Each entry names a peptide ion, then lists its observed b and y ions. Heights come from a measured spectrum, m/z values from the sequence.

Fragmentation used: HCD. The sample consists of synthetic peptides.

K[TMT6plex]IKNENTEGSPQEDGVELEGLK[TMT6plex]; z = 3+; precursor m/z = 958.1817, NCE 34
376.276 100 <y_1>
489.360 24 <y_2>
546.381 91 <y_3>
593.835 35 <b_8++>
622.346 40 <b_9++>
665.862 76 <b_10++>
675.424 54 <y_4>
714.388 10 <b_11++>
771.914 16 <y_12++>
778.418 29 <b_12++>
788.508 47 <y_5>
842.939 41 <b_13++>
843.941 9 <y_14++>
900.452 56 <b_14++>
917.551 57 <y_6>
928.963 37 <b_15++>
978.497 17 <b_16++>
1016.619 8 <y_7>
1043.019 21 <b_17++>
1073.640 31 <y_8>
1099.561 6 <b_18++>
1164.082 3 <b_19++>
1186.663 11 <b_8>
1188.667 17 <y_9>
1243.684 11 <b_9>
1317.710 11 <y_10>
1330.716 35 <b_10>
1542.821 7 <y_12>
1555.828 5 <b_12>
1686.875 3 <y_14>

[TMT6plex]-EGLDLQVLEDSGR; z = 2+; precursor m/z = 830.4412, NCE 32
175.119 13 <y_1>
232.140 3 <y_2>
319.172 100 <y_3>
359.213 25 <b_1>
416.234 9 <b_2>
434.199 19 <y_4>
529.318 14 <b_3>
563.242 6 <y_5>
644.345 80 <b_4>
676.326 9 <y_6>
757.429 15 <b_5>
775.394 9 <y_7>
885.488 38 <b_6>
903.453 9 <y_8>
984.556 28 <b_7>
1016.537 55 <y_9>
1097.640 12 <b_8>
1131.564 13 <y_10>
1226.683 12 <b_9>
1244.648 5 <y_11>
1301.670 22 <y_12>
1341.710 40 <b_10>
1428.742 2 <b_11>
1485.763 6 <b_12>

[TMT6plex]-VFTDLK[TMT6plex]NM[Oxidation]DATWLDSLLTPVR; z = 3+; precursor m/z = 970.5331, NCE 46
175.119 60 <y_1>
329.239 75 <b_1>
371.240 38 <y_3>
472.288 10 <y_4>
476.307 25 <b_2>
577.355 11 <b_3>
581.865 16 <b_6++>
585.372 10 <y_5>
638.887 7 <b_7++>
692.382 100 <b_4>
698.456 9 <y_6>
769.918 4 <b_9++>
785.488 91 <y_7>
805.466 17 <b_5>
900.515 14 <y_8>
1013.599 9 <y_9>
1199.678 15 <y_10>
1300.726 6 <y_11>
1318.706 3 <b_19++>
1371.763 16 <y_12>
1486.790 4 <y_13>

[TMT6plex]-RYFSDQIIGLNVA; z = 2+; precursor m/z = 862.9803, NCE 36
189.123 6 <y_2>
303.166 1 <y_3>
386.271 5 <b_1>
513.764 69 <b_6++>
549.335 2 <b_2>
570.306 65 <b_7++>
626.848 37 <b_8++>
655.359 100 <b_9++>
696.403 3 <b_3>
711.901 27 <b_10++>
768.922 54 <b_11++>
783.435 2 <b_4>
818.456 6 <b_12++>
898.462 38 <b_5>
1026.521 24 <b_6>
1139.605 20 <b_7>
1252.689 8 <b_8>
1309.710 17 <b_9>
1422.794 5 <b_10>
1536.837 4 <b_11>

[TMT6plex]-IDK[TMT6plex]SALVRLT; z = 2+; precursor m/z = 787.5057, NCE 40
120.066 3 <y_1>
233.150 5 <y_2>
301.205 2 <y_5++>
343.254 36 <b_1>
389.251 16 <y_3>
458.281 100 <b_2>
487.308 61 <b_5++>
488.319 9 <y_4>
543.850 79 <b_6++>
558.869 54 <y_8++>
593.384 42 <b_7++>
601.403 8 <y_5>
616.382 4 <y_9++>
671.435 53 <b_8++>
672.440 13 <y_6>
727.977 7 <b_9++>
759.472 11 <y_7>
815.539 8 <b_3>
902.571 9 <b_4>
973.608 11 <b_5>
1086.692 12 <b_6>
1116.730 26 <y_8>
1185.761 9 <b_7>
1231.757 10 <y_9>

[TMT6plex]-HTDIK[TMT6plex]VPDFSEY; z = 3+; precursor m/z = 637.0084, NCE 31
182.081 16 <y_1>
292.156 3 <b_3++>
311.124 2 <y_2>
367.229 4 <b_1>
398.156 1 <y_3>
468.277 1 <b_2>
527.326 44 <b_5++>
576.861 100 <b_6++>
583.304 13 <b_3>
682.901 61 <b_8++>
696.388 2 <b_4>
756.435 20 <b_9++>
757.304 6 <y_6>
799.951 24 <b_10++>
864.472 23 <b_11++>
1152.714 1 <b_6>

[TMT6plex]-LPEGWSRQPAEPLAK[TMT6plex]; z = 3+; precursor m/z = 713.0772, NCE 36
329.228 3 <y_4++>
343.254 41 <b_1>
376.276 10 <y_1>
447.313 10 <y_2>
528.295 13 <b_7++>
560.397 3 <y_3>
569.350 7 <b_3>
592.325 4 <b_8++>
619.875 1 <y_9++>
626.371 3 <b_4>
657.450 36 <y_4>
663.391 2 <y_10++>
676.370 3 <b_10++>
740.891 18 <b_11++>
756.430 1 <y_11++>
784.941 17 <y_12++>
786.492 4 <y_5>
789.417 2 <b_12++>
812.450 5 <b_5>
845.959 3 <b_13++>
849.462 4 <y_13++>
857.529 3 <y_6>
881.478 4 <b_14++>
897.989 100 <y_14++>
899.482 3 <b_6>
954.582 20 <y_7>
1055.583 1 <b_7>
1082.641 2 <y_8>
1480.775 2 <b_11>

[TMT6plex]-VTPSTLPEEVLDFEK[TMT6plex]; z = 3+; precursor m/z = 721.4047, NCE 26
326.697 2 <y_3++>
329.239 2 <b_1>
376.276 33 <y_1>
430.286 7 <b_2>
440.753 2 <y_5++>
505.318 34 <y_2>
652.387 32 <y_3>
667.856 15 <y_9++>
715.419 17 <b_5>
767.414 55 <y_4>
828.503 100 <b_6>
880.498 31 <y_5>
979.566 4 <y_6>
1054.598 4 <b_8>
1108.609 2 <y_7>
1183.641 9 <b_9>
1282.709 5 <b_10>
1334.704 5 <y_9>

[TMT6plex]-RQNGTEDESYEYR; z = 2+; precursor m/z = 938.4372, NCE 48
175.119 100 <y_1>
338.182 96 <y_2>
386.271 25 <b_1>
458.246 9 <b_6++>
467.225 6 <y_3>
514.330 12 <b_2>
515.759 59 <b_7++>
580.281 24 <b_8++>
623.797 8 <b_9++>
628.373 7 <b_3>
630.288 9 <y_4>
717.320 17 <y_5>
846.363 32 <y_6>
915.485 12 <b_6>
961.390 11 <y_7>
1030.511 24 <b_7>

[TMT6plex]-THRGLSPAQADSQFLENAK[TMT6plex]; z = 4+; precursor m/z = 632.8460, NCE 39
331.218 5 <b_1>
376.276 100 <y_1>
416.905 3 <b_10+++>
441.261 11 <b_6++>
447.313 45 <y_2>
484.258 4 <b_12+++>
525.306 38 <b_8++>
561.356 58 <y_3>
575.967 7 <b_14+++>
589.336 63 <b_9++>
624.854 30 <b_10++>
682.368 79 <b_11++>
690.398 41 <y_4>
725.884 17 <b_12++>
775.904 32 <y_12++>
789.913 76 <b_13++>
803.482 14 <y_5>
863.447 19 <b_14++>

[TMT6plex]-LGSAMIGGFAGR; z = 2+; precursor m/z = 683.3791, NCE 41
175.119 57 <y_1>
232.140 10 <y_2>
303.178 11 <y_3>
343.254 37 <b_1>
400.276 21 <b_2>
450.246 7 <y_4>
487.308 33 <b_3>
507.267 12 <y_5>
558.345 76 <b_4>
564.289 29 <y_6>
677.373 16 <y_7>
689.385 100 <b_5>
802.469 22 <b_6>
808.413 15 <y_8>
859.491 22 <b_7>
879.451 17 <y_9>
916.512 52 <b_8>
966.483 13 <y_10>
1023.504 59 <y_11>
1063.581 9 <b_9>
1134.618 3 <b_10>

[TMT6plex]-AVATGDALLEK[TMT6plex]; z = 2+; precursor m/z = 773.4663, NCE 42
301.207 100 <b_1>
376.276 50 <y_1>
400.276 62 <b_2>
471.313 37 <b_3>
505.318 27 <y_2>
572.361 13 <b_4>
618.402 23 <y_3>
629.382 5 <b_5>
731.486 9 <y_4>
744.409 57 <b_6>
802.524 18 <y_5>
815.446 32 <b_7>
917.551 3 <y_6>
928.530 16 <b_8>
974.572 5 <y_7>
1041.614 4 <b_9>
1075.620 5 <y_8>
1146.657 6 <y_9>
1170.657 4 <b_10>
1245.725 3 <y_10>

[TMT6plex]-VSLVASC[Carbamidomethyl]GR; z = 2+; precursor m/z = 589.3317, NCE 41
175.119 83 <y_1>
232.140 18 <y_2>
329.239 54 <b_1>
392.171 12 <y_3>
416.271 66 <b_2>
479.203 12 <y_4>
529.355 100 <b_3>
550.240 19 <y_5>
628.423 73 <b_4>
649.309 21 <y_6>
699.460 48 <b_5>
762.393 18 <y_7>
786.492 17 <b_6>
849.425 77 <y_8>

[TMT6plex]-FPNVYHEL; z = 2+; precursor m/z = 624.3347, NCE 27
261.145 2 <y_2>
377.239 10 <b_1>
398.203 31 <y_3>
494.266 69 <b_6++>
558.787 100 <b_7++>
561.267 6 <y_4>
588.334 6 <b_3>
687.403 22 <b_4>
850.466 41 <b_5>
871.431 3 <y_7>
987.525 4 <b_6>